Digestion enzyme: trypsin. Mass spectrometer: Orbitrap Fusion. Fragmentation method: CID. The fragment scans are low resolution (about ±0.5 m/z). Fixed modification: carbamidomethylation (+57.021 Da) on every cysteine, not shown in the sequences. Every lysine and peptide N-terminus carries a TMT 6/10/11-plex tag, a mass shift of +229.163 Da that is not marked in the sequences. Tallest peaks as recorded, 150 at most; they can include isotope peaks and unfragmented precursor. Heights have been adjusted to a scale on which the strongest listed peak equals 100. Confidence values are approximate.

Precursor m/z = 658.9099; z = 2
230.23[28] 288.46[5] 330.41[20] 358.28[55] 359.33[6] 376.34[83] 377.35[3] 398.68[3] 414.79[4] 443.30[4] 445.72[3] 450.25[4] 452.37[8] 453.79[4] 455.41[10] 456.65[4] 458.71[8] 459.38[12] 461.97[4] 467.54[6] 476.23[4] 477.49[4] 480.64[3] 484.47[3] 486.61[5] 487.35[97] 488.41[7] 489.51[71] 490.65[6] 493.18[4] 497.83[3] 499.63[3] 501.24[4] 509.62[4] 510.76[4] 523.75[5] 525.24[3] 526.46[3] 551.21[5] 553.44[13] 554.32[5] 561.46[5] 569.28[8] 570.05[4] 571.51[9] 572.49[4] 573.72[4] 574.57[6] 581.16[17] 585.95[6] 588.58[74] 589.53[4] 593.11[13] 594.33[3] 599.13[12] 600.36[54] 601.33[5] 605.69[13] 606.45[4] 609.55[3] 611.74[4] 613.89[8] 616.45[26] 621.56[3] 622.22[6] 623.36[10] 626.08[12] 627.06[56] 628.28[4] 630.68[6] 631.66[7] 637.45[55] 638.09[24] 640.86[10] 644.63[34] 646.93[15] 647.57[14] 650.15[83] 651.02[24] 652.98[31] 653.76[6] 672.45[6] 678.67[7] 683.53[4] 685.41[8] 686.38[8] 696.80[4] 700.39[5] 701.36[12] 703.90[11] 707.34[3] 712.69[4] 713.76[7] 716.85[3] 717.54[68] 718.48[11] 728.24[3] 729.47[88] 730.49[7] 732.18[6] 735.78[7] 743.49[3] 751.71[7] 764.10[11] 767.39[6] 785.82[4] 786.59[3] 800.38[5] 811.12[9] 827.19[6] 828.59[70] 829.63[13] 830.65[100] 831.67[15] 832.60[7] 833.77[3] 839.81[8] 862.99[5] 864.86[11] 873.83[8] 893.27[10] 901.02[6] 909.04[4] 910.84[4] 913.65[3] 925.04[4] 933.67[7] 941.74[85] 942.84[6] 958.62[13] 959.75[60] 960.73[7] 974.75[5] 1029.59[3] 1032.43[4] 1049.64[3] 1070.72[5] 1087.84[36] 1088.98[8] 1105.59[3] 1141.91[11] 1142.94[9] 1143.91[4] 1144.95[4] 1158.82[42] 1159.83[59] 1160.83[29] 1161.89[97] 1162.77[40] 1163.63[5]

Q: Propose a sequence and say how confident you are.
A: QEIEVLK [99%]

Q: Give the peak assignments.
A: [(376.34, "y1+ +K"), (489.51, "y2+ +L"), (588.58, "y3+ +V"), (717.54, "y4+ +E"), (830.65, "y5+ +I"), (959.75, "y6+ +E"), (358.28, "b1+ +Q"), (487.35, "b2+ +E"), (600.36, "b3+ +I"), (729.47, "b4+ +E"), (828.59, "b5+ +V"), (941.74, "b6+ +L"), (571.51, "y3-NH3+"), (330.41, "a1+"), (459.38, "a2+"), (650.15, "precursor-H2O++"), (377.35, "y1+ isotope"), (488.41, "b2+ isotope"), (490.65, "y2+ isotope"), (589.53, "y3+ isotope"), (601.33, "b3+ isotope"), (718.48, "y4+ isotope"), (730.49, "b4+ isotope"), (829.63, "b5+ isotope"), (831.67, "y5+ isotope"), (942.84, "b6+ isotope"), (960.73, "y6+ isotope")]

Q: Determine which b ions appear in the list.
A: b1, b2, b3, b4, b5 and b6.

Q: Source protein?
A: Kinectin (Ktn1, Q61595), residues 839 to 845 (shared; other genes: 1).

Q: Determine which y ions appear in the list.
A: y1, y2, y3, y4, y5 and y6.